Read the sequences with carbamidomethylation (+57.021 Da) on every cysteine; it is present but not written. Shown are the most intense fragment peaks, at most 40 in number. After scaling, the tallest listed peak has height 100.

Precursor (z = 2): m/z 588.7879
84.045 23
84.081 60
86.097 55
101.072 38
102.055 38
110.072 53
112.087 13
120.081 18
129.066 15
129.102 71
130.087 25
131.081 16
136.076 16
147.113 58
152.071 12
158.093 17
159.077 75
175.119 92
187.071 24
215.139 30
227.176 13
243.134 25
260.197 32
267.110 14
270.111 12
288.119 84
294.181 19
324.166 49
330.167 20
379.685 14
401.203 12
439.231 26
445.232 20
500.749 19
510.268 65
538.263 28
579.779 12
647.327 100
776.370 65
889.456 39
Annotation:
175.119 y1+ +R
439.231 y3+ +TY
510.268 y4+ +A
647.327 y5+ +H
324.166 y5++
776.370 y6+ +E
889.456 y7+ +L
445.232 y7++
538.263 y9++ +GE
159.077 b2+ +TG
288.119 b3+ +E
401.203 b4+ +L
158.093 y1-NH3+
379.685 y6-H2O++
500.749 y8-H2O++
270.111 b3-H2O+
131.081 a2+
579.779 precursor-H2O++
187.071 internal GE
215.139 internal EL-CO
243.134 internal EL
267.110 internal EH
84.045 imm(E-H2O)
86.097 imm(L/I)
102.055 imm(E)
110.072 imm(H)
112.087 imm(R-NH3)
136.076 imm(Y)
Leading candidate: TGELEHATYR
P(correct): 99%
Chemical formula: C50H77N15O18 | Cleavages seen: 8 of 9 | Taxon: Caenorhabditis elegans | Neutral mass: 1175.561 Da | Stretches of unproven order: T8-Y9

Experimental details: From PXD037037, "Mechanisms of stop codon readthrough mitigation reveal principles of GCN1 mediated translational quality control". Organisms in this study: Caenorhabditis elegans and Homo sapiens. Protein cleavage by trypsin. The mass spectrometer used was Q Exactive HF, with HCD as the fragmentation method.